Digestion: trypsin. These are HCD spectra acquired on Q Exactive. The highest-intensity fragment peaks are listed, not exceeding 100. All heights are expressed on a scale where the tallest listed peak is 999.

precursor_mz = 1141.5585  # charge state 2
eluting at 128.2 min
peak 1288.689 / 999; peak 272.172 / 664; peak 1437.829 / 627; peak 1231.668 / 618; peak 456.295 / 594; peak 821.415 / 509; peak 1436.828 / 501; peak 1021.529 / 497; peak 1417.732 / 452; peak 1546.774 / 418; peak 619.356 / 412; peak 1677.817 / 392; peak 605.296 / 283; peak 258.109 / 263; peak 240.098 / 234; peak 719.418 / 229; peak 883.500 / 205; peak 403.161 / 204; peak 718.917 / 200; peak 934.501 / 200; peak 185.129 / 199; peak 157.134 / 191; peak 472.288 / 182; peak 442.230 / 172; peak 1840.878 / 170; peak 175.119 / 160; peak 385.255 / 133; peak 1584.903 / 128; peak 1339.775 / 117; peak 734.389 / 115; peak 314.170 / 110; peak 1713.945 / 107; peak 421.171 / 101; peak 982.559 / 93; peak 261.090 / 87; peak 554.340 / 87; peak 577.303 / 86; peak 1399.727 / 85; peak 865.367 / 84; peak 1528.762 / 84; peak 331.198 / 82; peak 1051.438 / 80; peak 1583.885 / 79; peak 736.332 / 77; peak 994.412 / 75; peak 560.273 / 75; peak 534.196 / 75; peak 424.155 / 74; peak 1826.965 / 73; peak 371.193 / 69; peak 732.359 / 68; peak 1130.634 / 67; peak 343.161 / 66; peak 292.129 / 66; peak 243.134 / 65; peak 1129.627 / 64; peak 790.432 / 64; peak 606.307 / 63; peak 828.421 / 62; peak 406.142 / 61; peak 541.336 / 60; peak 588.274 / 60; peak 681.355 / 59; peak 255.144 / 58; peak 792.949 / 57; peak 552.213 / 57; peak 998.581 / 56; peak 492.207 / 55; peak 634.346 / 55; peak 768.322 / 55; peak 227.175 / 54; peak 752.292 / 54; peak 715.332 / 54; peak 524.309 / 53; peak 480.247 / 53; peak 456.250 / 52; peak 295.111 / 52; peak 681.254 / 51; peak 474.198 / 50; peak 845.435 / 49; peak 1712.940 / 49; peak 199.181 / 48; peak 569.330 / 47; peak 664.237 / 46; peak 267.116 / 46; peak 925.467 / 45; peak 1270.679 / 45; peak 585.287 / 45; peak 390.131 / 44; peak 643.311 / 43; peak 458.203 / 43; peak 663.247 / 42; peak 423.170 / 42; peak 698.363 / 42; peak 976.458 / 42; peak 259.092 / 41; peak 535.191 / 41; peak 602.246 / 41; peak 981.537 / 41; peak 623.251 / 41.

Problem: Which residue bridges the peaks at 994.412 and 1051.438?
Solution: A difference of 57.026 is observed; it matches glycine (G), residue mass 57.021.

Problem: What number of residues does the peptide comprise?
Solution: It contains 20 residues.

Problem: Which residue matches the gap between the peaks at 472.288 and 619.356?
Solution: Gap 147.068: phenylalanine (F), residue mass 147.068.

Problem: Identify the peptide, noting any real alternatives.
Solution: {"AIEQYMEEGPISISDFSLPR": "99%"}

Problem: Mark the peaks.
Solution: y1 +R at 175.119, y2 +P at 272.172, y3 +L at 385.255, y4 +S at 472.288, y5 +F at 619.356, y6 +D at 734.389, y7 +S at 821.415, y8 +I at 934.501, y9 +S at 1021.529, y11 +PI at 1231.668, y12 +G at 1288.689, y13 +E at 1417.732, y14 +E at 1546.774, y15 +M at 1677.817, y16 +Y at 1840.878, b2 +AI at 185.129, b3 +E at 314.170, b4 +Q at 442.230, b5 +Y at 605.296, b6 +M at 736.332, b8 +EE at 994.412, b9 +G at 1051.438, y2-NH3 at 255.144, y12-H2O at 1270.679, y13-H2O at 1399.727, y14-H2O at 1528.762, y17-NH3^2 at 976.458, a2 at 157.134, internal EQ-H2O at 240.098, internal IE at 243.134, internal EQ at 258.109, internal EE at 259.092, internal ME at 261.090, internal YM-CO at 267.116, internal QY at 292.129, internal YM at 295.111, internal IEQ at 371.193, internal MEE at 390.131, internal EQY-H2O at 403.161, internal YME-H2O at 406.142, internal EQY at 421.171, internal QYM at 423.170, internal YME at 424.155, internal EQYM at 552.213

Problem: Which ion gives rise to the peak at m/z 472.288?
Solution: The peak at m/z 472.288 belongs to y4, i.e. the last 4 residues (SLPR), charge 1+.

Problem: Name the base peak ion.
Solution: The peak at m/z 1288.689 is assigned to y12, which represents the last 12 residues (GPISISDFSLPR), charge 1+.

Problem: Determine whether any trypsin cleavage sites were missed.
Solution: The peptide contains none.